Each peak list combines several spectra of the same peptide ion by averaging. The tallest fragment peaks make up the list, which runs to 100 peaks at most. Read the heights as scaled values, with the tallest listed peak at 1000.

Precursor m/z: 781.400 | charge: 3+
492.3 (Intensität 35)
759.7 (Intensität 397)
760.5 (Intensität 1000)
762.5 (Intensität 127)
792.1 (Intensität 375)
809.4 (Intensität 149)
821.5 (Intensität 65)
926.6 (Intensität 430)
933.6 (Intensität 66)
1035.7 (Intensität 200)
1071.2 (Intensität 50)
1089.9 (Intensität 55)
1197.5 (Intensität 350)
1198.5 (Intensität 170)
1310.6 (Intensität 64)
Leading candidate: [+144.1021]-GVC[+57.0215]SNFLC[+57.0215]DLK[+144.1021]PGDEAK[+144.1021] (0.90)
Mods: an iTRAQ 4-plex tag on the N-terminus, carbamidomethylation on C3, carbamidomethylation on C8, an iTRAQ 4-plex tag on K11 and an iTRAQ 4-plex tag on K17 | Formula: C92[13C]9H164N25[15N]3O31S2 | Source protein: Ferredoxin--NADP reductase, leaf isozyme 1, chloroplastic (LFNR1, Q9FKW6)
Ions assigned: 760.5 y6; 792.1 b11 2+; 809.4 b6; 926.6 b14 2+; 1071.2 y16 2+; 1197.5 b9; 1198.5 b9 isotope; 1310.6 b10

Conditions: Sample from Arabidopsis thaliana. Fragmented using CID. The fragment scans are low resolution (about ±0.5 m/z).